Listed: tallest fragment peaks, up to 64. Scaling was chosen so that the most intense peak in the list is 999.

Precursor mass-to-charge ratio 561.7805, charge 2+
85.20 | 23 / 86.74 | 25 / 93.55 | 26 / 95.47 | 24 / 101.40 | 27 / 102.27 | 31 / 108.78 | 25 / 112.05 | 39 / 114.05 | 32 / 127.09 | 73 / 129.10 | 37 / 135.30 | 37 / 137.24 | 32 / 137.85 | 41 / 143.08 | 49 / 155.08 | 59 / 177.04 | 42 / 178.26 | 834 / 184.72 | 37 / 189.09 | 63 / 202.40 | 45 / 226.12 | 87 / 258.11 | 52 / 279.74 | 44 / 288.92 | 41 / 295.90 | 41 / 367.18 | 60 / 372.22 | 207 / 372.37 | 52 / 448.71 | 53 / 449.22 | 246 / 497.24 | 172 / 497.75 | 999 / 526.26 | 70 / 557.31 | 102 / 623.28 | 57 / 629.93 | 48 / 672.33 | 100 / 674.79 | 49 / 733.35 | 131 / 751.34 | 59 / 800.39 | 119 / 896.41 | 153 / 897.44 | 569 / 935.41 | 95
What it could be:
1. AGPPGADGQPGAK [99%]
Modified residues: none | Molecular formula: C47H75N15O17 | Calculated monoisotopic mass: 1121.5465 Da | Matched intensity: 53% | Cleavages seen: 8 of 12 | Precursor neutral mass: 1121.546 Da | Specificity: one end was not made by the enzyme | Stretches of unproven order: G5-A6, P10-K13
Ion assignments: y11 2+ at 497.75, y10 at 897.44, y10 2+ at 449.22, y4 at 372.22, y9 at 800.39, y6 at 557.31, y7 at 672.33, b3 at 226.12, GP-CO internal at 127.09, y12 2+ at 526.26, GP internal at 155.08, b9 at 751.34, b8 at 623.28, y1-H2O at 129.10

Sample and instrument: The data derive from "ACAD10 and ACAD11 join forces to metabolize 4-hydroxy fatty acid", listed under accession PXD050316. The sample was taken from Homo sapiens. Conditions of this sample: material: cell lysate affinity pull-down; extract: anti-HA pull-down. Proteolysis: trypsin. Peptides were fragmented with HCD and the spectra were recorded on Orbitrap Fusion Lumos.